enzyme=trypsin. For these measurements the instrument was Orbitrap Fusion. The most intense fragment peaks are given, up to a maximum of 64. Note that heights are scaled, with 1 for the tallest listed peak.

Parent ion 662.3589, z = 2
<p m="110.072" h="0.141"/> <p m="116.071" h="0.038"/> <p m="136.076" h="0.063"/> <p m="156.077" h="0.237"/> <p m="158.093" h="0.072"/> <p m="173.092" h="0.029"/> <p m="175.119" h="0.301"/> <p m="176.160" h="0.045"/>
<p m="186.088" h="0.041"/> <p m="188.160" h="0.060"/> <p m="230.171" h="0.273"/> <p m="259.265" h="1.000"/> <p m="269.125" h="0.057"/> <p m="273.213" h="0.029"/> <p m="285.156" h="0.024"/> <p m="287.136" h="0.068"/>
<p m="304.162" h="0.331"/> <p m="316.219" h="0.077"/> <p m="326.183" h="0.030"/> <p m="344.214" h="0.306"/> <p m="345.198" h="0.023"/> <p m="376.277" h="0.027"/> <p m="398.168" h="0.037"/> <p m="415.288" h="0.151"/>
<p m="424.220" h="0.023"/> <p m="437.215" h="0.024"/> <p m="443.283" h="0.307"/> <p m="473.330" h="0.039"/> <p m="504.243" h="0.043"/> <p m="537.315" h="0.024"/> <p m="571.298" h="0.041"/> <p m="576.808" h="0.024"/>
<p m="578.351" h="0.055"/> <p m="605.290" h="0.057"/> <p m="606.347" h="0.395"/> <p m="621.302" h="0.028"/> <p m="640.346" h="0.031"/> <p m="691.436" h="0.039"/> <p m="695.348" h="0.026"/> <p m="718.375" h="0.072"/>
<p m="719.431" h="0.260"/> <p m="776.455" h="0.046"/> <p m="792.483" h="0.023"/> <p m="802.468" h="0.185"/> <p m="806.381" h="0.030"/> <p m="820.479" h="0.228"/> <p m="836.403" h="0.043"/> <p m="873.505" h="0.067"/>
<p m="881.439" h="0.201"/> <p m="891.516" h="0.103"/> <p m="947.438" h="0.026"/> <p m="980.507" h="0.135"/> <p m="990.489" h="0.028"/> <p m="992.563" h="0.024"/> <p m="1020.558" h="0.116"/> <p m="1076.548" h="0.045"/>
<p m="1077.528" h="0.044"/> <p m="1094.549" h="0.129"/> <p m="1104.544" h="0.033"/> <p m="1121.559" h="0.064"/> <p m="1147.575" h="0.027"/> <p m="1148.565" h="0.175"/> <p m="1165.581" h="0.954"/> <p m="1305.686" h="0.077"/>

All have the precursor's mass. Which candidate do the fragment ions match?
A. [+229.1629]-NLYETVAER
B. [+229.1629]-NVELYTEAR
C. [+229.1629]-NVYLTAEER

The answer is [+229.1629]-NVYLTAEER, option C.

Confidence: 99%
What each peak is:
136.076  Y immonium
158.093  y1-NH3
173.092  TA internal
175.119  y1
230.171  cleaved tag
287.136  y2-NH3
304.162  y2
316.219  a1
344.214  b1
415.288  a2
443.283  b2
504.243  y4
578.351  a3
605.290  y5
606.347  b3
691.436  a4
718.375  y6
719.431  b4
792.483  a5
802.468  b5-H2O
820.479  b5
873.505  b6-H2O
881.439  y7
891.516  b6
980.507  y8
992.563  a7
1020.558  b7